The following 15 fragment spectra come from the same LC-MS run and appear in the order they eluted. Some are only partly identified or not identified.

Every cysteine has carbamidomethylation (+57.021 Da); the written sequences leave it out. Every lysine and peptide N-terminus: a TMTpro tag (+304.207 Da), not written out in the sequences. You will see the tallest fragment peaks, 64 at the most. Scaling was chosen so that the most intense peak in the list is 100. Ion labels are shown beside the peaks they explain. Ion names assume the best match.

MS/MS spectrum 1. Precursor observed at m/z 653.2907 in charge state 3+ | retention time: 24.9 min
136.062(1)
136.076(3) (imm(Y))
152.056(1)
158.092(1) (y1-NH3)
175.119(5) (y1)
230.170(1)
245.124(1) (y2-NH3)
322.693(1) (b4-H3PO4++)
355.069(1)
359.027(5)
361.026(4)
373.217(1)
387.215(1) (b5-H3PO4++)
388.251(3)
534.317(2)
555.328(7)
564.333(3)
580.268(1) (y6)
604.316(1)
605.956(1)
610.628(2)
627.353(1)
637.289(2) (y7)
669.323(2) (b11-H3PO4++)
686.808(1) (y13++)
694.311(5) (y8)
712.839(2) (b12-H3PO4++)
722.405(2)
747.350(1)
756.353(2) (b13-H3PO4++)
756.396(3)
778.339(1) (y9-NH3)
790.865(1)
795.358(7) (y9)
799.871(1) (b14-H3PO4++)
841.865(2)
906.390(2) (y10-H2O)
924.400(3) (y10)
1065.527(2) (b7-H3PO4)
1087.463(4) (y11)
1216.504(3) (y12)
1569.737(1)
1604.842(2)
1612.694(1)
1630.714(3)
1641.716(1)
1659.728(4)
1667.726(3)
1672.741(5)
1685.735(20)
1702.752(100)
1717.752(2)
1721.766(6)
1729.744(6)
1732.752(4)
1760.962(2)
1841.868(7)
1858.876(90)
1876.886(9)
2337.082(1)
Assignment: GGS[Phospho]REYETGGGSSSSR (0.90)
Modified residues: phosphorylation on S3 | Explained intensity: 14%

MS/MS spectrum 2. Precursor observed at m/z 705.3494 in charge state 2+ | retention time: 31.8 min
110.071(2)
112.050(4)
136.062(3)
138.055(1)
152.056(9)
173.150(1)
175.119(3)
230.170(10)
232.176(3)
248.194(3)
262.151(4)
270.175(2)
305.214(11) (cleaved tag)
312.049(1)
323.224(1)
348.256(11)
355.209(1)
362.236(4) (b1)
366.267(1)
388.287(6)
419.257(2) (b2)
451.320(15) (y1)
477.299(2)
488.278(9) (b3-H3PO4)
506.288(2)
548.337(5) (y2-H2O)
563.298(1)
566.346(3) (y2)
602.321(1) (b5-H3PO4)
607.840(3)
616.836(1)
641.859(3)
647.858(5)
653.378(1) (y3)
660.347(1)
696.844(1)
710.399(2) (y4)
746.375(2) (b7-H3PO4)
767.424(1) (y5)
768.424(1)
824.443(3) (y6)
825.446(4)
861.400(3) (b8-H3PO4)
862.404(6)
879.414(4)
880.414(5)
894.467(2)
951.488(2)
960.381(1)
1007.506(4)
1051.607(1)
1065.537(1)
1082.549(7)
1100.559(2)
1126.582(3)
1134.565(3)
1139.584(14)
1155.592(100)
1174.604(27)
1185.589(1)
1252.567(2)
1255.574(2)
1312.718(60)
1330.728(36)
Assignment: GGS[Phospho]GGGSDK (0.90)
Modified residues: phosphorylation on S3 | Explained intensity: 14%

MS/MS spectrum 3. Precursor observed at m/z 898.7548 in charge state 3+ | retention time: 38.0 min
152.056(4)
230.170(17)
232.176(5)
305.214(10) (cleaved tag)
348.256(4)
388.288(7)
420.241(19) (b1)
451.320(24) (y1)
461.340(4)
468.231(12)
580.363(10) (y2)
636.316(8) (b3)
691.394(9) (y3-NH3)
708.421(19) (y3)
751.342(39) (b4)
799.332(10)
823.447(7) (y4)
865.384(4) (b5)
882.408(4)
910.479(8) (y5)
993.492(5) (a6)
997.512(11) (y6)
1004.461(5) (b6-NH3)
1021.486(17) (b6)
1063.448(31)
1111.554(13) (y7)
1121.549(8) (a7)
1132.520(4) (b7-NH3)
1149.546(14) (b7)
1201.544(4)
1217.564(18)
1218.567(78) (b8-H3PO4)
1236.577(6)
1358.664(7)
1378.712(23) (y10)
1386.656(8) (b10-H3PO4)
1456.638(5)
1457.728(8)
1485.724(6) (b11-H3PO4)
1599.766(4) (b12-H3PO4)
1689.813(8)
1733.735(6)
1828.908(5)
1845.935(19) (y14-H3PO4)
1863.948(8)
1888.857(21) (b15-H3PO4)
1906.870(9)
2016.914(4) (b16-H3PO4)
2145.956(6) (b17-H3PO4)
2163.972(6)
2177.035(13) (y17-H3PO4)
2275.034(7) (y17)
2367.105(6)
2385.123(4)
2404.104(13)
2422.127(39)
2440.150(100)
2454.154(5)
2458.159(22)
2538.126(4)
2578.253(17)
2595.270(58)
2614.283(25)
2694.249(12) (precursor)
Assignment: DSEDNRQS[Phospho]PAVNSSDQEK (0.99)
Modified residues: phosphorylation on S8 | Explained intensity: 47%

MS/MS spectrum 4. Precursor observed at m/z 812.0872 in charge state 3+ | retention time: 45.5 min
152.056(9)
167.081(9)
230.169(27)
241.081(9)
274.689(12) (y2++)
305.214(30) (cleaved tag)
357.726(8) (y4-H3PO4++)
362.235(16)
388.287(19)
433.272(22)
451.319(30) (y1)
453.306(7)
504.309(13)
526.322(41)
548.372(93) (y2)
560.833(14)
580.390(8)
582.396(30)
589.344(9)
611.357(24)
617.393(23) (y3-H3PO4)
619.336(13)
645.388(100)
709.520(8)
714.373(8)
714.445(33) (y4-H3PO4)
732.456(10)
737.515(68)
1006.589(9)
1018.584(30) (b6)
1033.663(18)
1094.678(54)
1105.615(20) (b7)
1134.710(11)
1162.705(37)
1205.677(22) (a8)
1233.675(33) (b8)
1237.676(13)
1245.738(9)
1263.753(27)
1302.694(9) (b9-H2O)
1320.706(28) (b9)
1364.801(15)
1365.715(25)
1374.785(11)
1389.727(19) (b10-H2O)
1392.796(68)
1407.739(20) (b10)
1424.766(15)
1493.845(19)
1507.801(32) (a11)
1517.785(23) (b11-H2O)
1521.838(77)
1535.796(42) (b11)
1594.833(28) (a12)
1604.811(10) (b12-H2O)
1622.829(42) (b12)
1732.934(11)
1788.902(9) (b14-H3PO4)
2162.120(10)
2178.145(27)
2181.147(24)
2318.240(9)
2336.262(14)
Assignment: RETVVESQSSQSPS[Phospho]PK (0.99)
Modified residues: phosphorylation on S14 | Explained intensity: 38%

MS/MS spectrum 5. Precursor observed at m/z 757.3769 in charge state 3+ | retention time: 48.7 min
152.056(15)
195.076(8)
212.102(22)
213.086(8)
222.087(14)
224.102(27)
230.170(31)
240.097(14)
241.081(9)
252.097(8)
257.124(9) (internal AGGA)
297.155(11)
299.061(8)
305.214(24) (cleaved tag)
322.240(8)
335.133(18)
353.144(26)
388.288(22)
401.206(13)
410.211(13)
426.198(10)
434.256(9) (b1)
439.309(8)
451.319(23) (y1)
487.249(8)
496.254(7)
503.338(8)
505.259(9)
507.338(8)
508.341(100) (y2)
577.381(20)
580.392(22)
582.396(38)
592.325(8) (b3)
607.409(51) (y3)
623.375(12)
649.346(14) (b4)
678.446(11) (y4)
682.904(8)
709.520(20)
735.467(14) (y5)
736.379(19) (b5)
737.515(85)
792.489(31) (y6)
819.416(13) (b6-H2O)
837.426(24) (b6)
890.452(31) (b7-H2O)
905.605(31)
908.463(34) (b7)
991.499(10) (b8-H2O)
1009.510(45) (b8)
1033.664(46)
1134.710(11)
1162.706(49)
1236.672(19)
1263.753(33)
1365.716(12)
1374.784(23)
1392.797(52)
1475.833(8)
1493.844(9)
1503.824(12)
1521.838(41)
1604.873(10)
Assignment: EGTGSTATSSGS[Phospho]AGGAVGK (0.45); EGTGSTATSS[Phospho]GSAGGAVGK (0.40); EGTGSTATS[Phospho]SGSAGGAVGK (0.10)
The peaks do not settle the modification site.

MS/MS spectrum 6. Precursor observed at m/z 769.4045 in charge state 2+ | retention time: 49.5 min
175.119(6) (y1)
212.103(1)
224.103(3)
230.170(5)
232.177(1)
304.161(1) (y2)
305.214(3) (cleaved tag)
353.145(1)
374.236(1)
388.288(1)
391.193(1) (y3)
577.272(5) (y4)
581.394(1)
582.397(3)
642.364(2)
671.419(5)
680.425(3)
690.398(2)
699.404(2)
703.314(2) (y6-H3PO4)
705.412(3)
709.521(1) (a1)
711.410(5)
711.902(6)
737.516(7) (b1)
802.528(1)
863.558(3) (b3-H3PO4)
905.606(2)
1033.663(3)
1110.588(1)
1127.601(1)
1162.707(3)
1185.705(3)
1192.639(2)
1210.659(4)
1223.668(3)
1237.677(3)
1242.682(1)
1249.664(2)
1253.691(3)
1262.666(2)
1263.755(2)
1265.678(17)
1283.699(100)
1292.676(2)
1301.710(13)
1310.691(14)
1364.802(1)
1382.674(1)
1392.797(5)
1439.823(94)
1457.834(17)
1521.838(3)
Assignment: KGS[Phospho]WSER (0.90)
Modified residues: phosphorylation on S3 | Explained intensity: 8%

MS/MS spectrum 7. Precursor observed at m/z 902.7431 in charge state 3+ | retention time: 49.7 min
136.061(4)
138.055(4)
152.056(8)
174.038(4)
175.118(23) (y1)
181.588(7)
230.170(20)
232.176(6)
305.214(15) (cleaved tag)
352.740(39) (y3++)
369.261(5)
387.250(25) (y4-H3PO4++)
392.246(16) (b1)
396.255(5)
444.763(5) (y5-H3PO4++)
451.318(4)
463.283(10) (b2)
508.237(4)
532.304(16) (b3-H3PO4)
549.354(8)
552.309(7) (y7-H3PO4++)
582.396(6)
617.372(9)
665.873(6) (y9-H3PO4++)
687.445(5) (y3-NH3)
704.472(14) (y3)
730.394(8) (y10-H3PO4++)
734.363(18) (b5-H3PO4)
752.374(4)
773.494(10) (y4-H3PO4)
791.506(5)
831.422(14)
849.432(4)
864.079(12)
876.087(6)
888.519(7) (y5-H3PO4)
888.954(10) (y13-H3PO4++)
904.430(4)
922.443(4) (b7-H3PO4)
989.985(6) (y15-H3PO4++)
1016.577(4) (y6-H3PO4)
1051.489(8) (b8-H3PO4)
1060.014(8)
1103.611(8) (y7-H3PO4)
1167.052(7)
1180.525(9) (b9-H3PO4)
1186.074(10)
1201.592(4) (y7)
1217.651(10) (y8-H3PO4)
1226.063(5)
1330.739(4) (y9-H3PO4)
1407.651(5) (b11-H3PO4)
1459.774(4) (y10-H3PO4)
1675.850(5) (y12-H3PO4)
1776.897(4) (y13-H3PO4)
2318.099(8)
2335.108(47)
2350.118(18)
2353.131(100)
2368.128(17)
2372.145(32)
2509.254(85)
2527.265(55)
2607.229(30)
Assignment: SAS[Phospho]SDTSEELNSQDS[Phospho]PKR (0.95)
Modified residues: phosphorylation on S3 and phosphorylation on S15 | Explained intensity: 35%

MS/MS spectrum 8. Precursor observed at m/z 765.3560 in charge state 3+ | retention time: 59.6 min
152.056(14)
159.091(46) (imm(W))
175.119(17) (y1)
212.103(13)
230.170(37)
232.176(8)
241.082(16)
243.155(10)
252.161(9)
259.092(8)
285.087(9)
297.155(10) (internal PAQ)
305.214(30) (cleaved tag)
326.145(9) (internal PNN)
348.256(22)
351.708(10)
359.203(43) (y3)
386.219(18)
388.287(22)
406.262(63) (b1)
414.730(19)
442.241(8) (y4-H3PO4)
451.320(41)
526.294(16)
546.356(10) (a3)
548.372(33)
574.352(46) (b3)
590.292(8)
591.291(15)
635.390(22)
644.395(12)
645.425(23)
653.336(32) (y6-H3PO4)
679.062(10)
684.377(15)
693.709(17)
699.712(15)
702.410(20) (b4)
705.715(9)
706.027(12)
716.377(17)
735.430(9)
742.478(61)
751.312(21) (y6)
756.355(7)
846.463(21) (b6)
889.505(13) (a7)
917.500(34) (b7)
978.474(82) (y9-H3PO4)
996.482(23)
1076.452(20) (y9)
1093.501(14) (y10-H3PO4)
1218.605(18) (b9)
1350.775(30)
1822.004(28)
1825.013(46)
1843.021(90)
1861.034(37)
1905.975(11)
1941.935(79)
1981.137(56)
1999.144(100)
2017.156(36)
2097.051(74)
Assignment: TPAQSGAWDPNNPNT[Phospho]PSR (0.98)
Modified residues: phosphorylation on T15 | Explained intensity: 32%

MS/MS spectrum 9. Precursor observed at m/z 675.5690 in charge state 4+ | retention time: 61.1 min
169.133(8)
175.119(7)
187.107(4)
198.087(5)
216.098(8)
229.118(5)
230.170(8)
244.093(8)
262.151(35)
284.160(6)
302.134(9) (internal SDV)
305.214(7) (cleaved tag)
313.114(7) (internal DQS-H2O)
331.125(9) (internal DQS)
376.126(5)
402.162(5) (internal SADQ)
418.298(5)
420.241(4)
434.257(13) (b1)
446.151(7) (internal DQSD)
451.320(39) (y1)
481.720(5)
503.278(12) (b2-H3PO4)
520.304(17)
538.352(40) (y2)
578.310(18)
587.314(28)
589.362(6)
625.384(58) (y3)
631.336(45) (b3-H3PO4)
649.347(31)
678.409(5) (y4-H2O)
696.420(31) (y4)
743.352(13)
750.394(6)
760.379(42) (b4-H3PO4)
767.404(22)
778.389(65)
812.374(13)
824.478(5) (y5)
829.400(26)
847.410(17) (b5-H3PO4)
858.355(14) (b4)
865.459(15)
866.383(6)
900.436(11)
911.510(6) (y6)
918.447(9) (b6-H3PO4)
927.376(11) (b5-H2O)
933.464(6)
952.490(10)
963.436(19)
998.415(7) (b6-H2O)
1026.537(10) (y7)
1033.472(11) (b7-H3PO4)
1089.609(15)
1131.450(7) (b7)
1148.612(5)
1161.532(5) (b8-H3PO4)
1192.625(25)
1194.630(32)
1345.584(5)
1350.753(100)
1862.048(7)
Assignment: ES[Phospho]QESADQSDVIDSQASSK (0.85); ESQES[Phospho]ADQSDVIDSQASSK (0.15)
The peaks do not settle the modification site.
Modified residues: phosphorylation on S2 | Explained intensity: 41%

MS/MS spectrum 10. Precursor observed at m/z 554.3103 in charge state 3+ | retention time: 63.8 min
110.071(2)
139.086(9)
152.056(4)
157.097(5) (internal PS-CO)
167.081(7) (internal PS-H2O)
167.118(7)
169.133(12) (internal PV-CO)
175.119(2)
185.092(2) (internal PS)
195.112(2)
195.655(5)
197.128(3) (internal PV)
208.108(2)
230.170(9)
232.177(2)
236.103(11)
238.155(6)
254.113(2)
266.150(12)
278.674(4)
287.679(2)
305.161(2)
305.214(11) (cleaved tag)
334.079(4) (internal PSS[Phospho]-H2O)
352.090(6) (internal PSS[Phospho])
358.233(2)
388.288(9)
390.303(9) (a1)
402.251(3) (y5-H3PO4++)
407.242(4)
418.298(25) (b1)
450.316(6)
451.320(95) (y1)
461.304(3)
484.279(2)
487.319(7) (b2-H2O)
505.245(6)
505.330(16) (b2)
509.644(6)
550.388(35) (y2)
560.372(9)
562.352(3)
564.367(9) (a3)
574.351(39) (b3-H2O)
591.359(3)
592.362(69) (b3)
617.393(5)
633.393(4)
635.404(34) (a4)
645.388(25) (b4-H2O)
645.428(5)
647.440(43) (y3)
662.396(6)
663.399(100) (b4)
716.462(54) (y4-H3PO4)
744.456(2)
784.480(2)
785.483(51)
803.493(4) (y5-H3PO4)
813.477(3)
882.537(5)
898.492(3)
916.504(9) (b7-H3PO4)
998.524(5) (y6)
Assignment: ISSAPSS[Phospho]PVK (0.95)
Modified residues: phosphorylation on S7 | Explained intensity: 74%

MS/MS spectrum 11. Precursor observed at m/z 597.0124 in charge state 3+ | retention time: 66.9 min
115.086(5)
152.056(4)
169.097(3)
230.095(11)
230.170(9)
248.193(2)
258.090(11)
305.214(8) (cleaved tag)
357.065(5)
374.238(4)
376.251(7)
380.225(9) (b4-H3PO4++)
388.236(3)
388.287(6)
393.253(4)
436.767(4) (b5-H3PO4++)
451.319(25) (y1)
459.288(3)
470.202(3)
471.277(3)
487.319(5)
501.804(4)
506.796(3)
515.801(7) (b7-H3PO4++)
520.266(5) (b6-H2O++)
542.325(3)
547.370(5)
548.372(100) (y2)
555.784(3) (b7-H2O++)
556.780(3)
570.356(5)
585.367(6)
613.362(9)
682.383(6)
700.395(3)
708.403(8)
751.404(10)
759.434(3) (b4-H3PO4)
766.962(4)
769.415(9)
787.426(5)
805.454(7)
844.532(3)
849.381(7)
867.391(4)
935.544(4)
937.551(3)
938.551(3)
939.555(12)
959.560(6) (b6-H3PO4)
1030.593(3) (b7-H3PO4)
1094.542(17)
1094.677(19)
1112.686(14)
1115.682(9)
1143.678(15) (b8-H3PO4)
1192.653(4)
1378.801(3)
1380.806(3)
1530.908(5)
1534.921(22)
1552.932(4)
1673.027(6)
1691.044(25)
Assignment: RTQS[Phospho]LSALPK (0.85); RT[Phospho]QSLSALPK (0.10)
The peaks do not settle the modification site.
Modified residues: phosphorylation on S4 | Explained intensity: 35%

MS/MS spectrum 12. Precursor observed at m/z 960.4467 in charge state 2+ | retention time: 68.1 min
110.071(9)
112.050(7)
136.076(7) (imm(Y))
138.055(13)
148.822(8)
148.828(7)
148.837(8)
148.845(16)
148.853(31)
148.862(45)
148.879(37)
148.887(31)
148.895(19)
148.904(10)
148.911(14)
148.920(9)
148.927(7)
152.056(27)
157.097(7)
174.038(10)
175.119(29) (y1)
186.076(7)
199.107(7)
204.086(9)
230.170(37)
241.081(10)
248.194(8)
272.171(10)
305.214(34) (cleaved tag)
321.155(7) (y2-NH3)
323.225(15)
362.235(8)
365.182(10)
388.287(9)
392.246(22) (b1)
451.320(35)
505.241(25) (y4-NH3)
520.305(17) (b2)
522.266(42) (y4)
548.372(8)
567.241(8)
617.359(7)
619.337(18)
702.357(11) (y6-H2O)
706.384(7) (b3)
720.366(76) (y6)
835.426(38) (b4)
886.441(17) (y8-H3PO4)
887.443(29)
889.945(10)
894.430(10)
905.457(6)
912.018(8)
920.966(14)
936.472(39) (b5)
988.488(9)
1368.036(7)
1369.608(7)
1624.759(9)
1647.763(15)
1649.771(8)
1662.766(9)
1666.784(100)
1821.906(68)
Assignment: SQWETPS[Phospho]PTPSYR (0.98)
Modified residues: phosphorylation on S7 | Explained intensity: 31%

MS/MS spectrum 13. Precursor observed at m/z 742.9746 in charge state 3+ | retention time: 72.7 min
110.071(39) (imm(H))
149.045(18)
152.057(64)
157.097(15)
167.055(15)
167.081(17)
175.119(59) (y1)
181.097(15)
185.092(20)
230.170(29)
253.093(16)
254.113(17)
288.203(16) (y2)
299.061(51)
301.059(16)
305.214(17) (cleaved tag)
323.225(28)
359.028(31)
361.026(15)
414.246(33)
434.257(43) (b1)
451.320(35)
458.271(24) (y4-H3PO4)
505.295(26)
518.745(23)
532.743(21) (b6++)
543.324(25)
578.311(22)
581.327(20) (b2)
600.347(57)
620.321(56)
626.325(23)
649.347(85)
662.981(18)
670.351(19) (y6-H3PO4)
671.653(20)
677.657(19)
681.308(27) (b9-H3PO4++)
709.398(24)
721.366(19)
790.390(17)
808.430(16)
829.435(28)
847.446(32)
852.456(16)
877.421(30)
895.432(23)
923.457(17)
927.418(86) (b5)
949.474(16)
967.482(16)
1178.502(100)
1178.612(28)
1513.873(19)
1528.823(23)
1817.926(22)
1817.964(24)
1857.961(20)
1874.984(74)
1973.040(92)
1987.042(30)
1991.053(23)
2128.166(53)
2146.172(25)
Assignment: EFCADHDIS[Phospho]PDTS[Phospho]LR (0.70); EFCADHDIS[Phospho]PDT[Phospho]SLR (0.25)
The peaks do not settle the modification site.

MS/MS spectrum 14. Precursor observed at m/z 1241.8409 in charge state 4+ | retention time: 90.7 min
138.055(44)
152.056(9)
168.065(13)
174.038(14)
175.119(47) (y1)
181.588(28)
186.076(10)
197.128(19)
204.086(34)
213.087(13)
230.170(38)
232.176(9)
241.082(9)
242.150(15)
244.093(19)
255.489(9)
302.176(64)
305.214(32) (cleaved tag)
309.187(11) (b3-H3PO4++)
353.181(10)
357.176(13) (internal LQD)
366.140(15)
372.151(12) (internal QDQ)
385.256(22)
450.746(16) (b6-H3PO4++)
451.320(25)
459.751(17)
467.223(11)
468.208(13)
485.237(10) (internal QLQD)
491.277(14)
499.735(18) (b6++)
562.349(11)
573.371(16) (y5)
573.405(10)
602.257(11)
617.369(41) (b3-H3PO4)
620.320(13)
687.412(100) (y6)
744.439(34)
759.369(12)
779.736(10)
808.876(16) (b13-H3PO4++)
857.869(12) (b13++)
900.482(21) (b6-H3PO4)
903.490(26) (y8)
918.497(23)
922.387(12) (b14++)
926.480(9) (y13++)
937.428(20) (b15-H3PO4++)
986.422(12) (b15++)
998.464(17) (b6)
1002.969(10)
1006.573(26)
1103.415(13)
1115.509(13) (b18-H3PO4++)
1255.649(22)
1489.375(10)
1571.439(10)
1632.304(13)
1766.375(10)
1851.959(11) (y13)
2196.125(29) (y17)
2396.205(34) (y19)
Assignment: SRS[Phospho]APDGGDEETQEQLQDQIAESGSIEEEEKTDNATLLR (0.45); S[Phospho]RSAPDGGDEETQEQLQDQIAESGSIEEEEKTDNATLLR (0.40)
The peaks do not settle the modification site.

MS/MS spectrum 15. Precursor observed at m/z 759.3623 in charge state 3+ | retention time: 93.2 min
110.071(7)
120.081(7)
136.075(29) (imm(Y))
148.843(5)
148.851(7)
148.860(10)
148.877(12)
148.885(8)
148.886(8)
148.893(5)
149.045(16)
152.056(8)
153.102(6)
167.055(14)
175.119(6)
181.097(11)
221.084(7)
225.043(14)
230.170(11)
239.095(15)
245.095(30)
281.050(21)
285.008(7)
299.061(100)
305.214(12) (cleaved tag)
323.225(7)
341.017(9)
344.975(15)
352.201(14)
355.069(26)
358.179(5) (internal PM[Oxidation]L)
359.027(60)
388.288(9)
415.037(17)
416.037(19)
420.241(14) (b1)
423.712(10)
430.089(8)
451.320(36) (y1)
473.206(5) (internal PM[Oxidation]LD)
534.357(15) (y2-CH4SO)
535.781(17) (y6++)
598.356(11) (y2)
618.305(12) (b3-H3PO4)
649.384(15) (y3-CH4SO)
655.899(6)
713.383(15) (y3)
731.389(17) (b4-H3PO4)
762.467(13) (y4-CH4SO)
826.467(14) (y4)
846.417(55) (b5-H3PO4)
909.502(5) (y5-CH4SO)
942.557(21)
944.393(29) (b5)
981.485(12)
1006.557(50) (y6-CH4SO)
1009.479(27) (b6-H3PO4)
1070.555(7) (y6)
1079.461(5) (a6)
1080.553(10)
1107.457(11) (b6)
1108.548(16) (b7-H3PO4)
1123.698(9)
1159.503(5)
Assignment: DES[Phospho]IDYVPM[Oxidation]LDM[Oxidation]K (0.99)
Modified residues: phosphorylation on S3, oxidation on M9 and oxidation on M12 | Explained intensity: 42%

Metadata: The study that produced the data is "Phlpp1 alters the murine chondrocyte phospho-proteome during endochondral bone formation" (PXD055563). The sample analysed here came from Mus musculus. The sample: material: chondrocytes; extract: phosphopeptide enriched (Fe-NTA); fraction: 03. The digest was prepared with trypsin. The instrument used was Orbitrap Fusion Lumos.